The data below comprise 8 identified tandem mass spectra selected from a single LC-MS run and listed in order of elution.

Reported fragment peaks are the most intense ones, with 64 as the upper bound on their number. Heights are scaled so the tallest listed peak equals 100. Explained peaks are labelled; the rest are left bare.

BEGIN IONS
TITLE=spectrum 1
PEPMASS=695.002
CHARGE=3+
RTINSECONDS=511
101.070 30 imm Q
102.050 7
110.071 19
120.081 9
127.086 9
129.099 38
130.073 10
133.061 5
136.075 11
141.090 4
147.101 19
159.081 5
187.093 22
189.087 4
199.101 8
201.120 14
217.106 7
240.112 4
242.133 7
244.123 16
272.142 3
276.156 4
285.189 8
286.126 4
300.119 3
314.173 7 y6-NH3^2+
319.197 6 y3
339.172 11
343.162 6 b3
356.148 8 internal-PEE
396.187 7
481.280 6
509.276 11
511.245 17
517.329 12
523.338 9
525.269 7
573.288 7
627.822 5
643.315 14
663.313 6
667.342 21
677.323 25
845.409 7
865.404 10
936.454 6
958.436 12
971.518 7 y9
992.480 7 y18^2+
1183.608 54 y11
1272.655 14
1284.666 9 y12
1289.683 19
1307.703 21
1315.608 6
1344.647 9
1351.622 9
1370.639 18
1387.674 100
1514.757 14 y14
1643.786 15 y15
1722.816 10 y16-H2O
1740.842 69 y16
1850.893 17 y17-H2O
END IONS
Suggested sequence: VDQPEETTPDNGRLPDATK - probable

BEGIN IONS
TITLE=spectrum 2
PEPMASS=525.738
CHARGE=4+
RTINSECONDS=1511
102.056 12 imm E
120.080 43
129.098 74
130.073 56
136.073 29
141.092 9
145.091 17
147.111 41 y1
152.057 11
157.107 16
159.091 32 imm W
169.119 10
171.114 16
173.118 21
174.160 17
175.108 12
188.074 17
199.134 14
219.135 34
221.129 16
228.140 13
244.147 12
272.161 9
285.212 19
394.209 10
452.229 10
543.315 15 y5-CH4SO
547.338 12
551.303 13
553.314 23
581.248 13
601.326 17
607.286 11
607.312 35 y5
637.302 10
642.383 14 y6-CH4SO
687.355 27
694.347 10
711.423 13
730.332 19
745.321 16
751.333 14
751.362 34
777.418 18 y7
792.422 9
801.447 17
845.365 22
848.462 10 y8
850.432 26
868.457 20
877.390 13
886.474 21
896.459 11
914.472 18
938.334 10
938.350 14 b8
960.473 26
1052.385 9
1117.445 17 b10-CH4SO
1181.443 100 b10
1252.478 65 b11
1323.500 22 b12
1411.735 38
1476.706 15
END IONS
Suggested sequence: TM(+15.99)HNHGEDWGAAAVEM(+15.99)AIK - probable

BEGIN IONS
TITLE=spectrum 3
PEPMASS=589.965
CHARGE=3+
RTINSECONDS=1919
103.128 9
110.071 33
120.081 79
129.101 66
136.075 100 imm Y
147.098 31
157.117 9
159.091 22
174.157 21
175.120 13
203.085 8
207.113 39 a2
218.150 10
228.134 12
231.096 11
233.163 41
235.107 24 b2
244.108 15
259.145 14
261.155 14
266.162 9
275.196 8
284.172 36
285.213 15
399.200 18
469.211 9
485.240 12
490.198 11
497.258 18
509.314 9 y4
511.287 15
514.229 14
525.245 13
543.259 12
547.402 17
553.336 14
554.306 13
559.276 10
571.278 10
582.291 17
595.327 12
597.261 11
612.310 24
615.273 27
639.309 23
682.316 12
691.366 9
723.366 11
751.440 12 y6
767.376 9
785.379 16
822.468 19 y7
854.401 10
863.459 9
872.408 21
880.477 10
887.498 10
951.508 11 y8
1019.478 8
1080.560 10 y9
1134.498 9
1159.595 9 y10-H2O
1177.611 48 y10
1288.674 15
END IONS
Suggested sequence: YALNEPEEALEAYKK - secure
Likely interfering peptide: IFTSDADFSGITDDHK [z=3] - y2 284.172, y3 399.200, y4 514.229, y5 615.273, y7 785.379, y8 872.408, y9 1019.478

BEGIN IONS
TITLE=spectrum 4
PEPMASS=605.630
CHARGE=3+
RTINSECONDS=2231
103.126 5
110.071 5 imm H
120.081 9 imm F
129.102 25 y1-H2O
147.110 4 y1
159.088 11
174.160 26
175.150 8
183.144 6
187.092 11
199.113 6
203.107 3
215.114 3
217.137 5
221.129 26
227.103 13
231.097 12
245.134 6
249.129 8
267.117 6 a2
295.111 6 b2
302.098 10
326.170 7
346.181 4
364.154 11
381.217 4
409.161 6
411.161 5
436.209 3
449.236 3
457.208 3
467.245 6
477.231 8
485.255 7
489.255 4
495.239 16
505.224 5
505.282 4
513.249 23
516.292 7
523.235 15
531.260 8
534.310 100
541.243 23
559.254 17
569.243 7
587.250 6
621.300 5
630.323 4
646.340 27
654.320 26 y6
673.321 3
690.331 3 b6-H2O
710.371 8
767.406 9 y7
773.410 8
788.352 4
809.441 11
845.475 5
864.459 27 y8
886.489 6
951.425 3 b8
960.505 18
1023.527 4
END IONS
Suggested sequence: M(+15.99)FNISVENPLGSEHPK - probable

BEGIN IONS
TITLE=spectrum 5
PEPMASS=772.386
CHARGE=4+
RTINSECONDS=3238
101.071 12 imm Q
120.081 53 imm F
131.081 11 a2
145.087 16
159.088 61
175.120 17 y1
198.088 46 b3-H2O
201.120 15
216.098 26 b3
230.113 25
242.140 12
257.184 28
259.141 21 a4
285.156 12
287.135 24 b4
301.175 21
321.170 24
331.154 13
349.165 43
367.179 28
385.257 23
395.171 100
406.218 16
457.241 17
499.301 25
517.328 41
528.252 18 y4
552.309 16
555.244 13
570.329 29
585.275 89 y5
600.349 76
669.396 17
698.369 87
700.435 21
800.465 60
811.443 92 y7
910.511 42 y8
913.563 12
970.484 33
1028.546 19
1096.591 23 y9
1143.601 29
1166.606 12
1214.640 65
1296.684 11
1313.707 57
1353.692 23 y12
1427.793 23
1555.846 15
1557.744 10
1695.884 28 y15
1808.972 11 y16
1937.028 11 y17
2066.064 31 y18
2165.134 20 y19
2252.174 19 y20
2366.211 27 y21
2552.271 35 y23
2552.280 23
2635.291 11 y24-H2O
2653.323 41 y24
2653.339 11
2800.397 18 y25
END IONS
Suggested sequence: ASGAFTGENSVEQIKDVGAEWVILGHSER - secure

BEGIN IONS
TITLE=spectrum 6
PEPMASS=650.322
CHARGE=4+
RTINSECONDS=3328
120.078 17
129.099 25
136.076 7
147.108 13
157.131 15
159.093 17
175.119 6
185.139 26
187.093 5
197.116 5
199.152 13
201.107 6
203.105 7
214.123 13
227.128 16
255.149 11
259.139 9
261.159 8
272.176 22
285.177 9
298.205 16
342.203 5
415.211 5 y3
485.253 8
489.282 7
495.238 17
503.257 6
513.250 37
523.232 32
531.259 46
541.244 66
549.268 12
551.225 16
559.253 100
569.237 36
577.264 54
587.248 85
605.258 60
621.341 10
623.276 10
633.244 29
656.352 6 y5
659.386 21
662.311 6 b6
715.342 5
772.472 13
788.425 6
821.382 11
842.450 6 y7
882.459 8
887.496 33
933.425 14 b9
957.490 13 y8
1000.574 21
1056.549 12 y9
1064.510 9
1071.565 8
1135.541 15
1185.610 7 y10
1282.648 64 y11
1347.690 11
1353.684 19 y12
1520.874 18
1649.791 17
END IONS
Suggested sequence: SMKPMSVDGVNVAPEVDSVLQHMK - probable

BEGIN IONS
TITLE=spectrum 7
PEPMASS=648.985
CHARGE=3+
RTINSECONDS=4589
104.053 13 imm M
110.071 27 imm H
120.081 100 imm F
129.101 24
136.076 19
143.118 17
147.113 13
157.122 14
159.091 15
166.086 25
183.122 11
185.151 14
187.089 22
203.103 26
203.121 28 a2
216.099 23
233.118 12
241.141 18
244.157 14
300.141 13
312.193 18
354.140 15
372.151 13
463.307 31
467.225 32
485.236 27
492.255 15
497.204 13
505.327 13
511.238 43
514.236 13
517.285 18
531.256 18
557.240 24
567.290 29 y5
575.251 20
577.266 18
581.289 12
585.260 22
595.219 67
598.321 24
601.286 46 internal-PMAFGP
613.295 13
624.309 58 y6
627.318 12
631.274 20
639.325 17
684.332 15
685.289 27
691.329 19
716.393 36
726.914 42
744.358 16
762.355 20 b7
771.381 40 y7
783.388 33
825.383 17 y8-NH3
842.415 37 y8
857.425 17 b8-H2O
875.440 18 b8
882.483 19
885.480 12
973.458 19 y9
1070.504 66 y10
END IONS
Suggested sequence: VMTMGELLPMAFGPSHLN - probable

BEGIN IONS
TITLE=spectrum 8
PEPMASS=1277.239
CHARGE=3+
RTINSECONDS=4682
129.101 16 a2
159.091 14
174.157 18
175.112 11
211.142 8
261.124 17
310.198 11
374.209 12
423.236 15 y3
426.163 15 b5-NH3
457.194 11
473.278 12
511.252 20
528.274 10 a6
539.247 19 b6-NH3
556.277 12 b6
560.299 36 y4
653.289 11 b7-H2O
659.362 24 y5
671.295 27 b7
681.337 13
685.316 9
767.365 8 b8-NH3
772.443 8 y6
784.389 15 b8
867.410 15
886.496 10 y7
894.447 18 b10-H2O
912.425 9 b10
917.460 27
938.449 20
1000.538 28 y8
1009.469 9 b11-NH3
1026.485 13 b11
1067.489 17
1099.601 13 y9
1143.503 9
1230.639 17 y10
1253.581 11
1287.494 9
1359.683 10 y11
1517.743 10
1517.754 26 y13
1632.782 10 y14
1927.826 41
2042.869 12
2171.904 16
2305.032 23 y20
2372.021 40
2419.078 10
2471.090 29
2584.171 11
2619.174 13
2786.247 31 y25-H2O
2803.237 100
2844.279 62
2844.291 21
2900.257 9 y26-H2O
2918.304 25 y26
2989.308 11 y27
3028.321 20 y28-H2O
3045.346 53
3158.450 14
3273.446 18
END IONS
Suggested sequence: VGGDNIDIGANPSAEDGDEELEDGTEMVNNIVHTFR - secure

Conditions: Proteins were cut into peptides with trypsin.